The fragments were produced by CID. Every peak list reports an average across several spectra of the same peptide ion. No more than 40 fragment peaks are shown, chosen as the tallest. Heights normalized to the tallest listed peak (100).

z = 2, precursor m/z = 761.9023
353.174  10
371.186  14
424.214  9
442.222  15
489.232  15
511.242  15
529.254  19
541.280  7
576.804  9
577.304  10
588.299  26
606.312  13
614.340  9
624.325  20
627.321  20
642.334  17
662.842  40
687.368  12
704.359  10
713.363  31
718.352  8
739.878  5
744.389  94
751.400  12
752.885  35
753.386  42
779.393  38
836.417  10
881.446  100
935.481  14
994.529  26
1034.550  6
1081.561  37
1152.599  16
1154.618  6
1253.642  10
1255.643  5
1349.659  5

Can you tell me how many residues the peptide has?
It contains 15 residues.

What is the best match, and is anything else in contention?
PTATASLHGVVQADR
Match confidence: 99%

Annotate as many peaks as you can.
{"b4-H2O": 353.174, "b4": 371.186, "b5-H2O": 424.214, "b5": 442.222, "y4": 489.232, "b6-H2O": 511.242, "b6": 529.254, "y10++": 541.280, "y11++": 576.804, "y11++ isotope": 577.304, "y5": 588.299, "a7": 614.340, "b7-H2O": 624.325, "y12++": 627.321, "b7": 642.334, "y13++": 662.842, "y6": 687.368, "y14-H2O++": 704.359, "y14++": 713.363, "y7": 744.389, "a8": 751.400, "parent-H2O++": 752.885, "parent-NH3++": 753.386, "b8": 779.393, "b9": 836.417, "y8": 881.446, "b10": 935.481, "y9": 994.529, "b11": 1034.550, "y10": 1081.561, "y11": 1152.599, "y12": 1253.642}

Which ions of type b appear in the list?
b4, b5, b6, b7, b8, b9, b10 and b11.

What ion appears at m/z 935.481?
That's b10 at m/z 935.481, in other words the first 10 residues (PTATASLHGV), charge 1+.

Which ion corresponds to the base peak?
The ion y8 accounts for m/z 881.446: the last 8 residues (HGVVQADR), charge 1+.

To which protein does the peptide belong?
DIMBOA UDP-glucosyltransferase BX9 (BX9, B4G072), residues 243 to 257.